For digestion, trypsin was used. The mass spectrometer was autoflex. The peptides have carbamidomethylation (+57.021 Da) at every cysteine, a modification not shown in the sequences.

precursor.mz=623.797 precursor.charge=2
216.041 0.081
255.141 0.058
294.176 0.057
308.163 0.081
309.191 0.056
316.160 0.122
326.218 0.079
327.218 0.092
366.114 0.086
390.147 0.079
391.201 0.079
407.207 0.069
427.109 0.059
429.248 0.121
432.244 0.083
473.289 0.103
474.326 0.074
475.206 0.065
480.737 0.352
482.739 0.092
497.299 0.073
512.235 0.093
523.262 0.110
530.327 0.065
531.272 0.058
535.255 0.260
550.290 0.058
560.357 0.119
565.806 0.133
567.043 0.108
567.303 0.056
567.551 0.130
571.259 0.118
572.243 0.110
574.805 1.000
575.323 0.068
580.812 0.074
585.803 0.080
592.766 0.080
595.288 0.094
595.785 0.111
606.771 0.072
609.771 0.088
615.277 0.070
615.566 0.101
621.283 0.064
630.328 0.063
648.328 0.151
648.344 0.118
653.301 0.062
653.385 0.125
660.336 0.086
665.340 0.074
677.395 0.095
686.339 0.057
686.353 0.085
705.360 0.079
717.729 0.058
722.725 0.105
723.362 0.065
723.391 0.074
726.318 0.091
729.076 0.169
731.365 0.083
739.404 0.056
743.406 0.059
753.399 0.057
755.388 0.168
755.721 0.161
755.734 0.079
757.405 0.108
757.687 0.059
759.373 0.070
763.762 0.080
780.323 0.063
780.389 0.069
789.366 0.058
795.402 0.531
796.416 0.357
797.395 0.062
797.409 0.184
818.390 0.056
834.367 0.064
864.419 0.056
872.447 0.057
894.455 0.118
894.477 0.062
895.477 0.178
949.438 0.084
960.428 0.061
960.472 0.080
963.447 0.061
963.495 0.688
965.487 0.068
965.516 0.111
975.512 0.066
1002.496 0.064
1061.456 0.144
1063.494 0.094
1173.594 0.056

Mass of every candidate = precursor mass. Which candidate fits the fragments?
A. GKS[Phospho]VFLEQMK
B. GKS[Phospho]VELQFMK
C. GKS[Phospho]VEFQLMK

Choice A (GKS[Phospho]VFLEQMK). Matched b and y ions by option: 6 for A, 4 for B and 4 for C.

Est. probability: 99%
Interpreted peaks: 535.26 y4 | 648.34 y5 | 795.40 y6 | 894.48 y7 | 1061.46 y8 | 595.29 y9²⁺ | 630.33 y5-H2O | 316.16 y5-NH3²⁺ | 963.50 y8-H3PO4 | 255.14 b3-H3PO4 | 743.41 b7-H3PO4 | 1002.50 b9-H3PO4 | 574.81 p-H3PO4²⁺ | 615.28 p-NH3²⁺ | 595.79 y9²⁺ isotope